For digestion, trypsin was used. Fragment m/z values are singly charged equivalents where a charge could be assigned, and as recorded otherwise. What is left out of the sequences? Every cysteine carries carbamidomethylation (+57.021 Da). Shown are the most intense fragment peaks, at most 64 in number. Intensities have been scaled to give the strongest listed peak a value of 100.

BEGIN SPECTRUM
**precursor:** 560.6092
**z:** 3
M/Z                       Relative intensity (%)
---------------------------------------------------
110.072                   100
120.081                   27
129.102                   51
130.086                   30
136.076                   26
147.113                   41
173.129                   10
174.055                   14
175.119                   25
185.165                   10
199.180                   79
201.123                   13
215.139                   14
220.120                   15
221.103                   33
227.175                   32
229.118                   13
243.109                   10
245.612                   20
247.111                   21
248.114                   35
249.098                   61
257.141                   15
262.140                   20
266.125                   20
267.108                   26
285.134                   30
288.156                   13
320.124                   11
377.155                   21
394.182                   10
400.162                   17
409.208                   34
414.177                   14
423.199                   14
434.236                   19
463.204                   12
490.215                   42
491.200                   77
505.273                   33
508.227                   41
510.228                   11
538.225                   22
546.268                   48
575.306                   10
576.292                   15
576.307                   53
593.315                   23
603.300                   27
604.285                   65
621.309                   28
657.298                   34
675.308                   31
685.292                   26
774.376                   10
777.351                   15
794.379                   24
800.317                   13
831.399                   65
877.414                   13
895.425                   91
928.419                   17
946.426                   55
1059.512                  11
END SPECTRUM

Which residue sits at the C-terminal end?
K = lysine.

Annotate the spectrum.
147.113 [y1 +K]; 262.140 [y2 +D]; 409.208 [y3 +F]; 546.268 [y4 +H]; 675.308 [y5 +E]; 774.376 [y6 +V]; 831.399 [y7 +G]; 946.426 [y8 +D]; 1059.512 [y9 +L]; 266.125 [b2 +QH]; 394.182 [b3 +Q]; 508.227 [b4 +N]; 621.309 [b5 +L]; 129.102 [y1-H2O]; 130.086 [y1-NH3]; 657.298 [y5-H2O]; 928.419 [y8-H2O]; 248.114 [b2-H2O]; 249.098 [b2-NH3]; 377.155 [b3-NH3]; 490.215 [b4-H2O]; 491.200 [b4-NH3]; 245.612 [b4-H2O 2+]; 603.300 [b5-H2O]; 604.285 [b5-NH3]; 593.315 [a5]; 199.180 [int. LL-CO]; 201.123 [int. LD-CO]; 227.175 [int. LL]; 229.118 [int. LD]; 243.109 [int. QN]; 257.141 [int. HF-CO]; 267.108 [int. EH]; 285.134 [int. HF]; 400.162 [int. HFD]; 414.177 [int. EHF]; 423.199 [int. GVEH]; 110.072 [imm H]; 120.081 [imm F]

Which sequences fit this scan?
QHQNLLDGVEHFDK (0.99)

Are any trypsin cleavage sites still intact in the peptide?
There are none.

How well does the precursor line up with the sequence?
The calculated m/z comes out at 560.6094, for an error of -0.3 ppm.

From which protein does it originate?
SFRICE_003367 (LOC118276119, A0A2H1WUG0, Spodoptera frugiperda), residues 130 to 143; it is shared, with other genes numbering 1.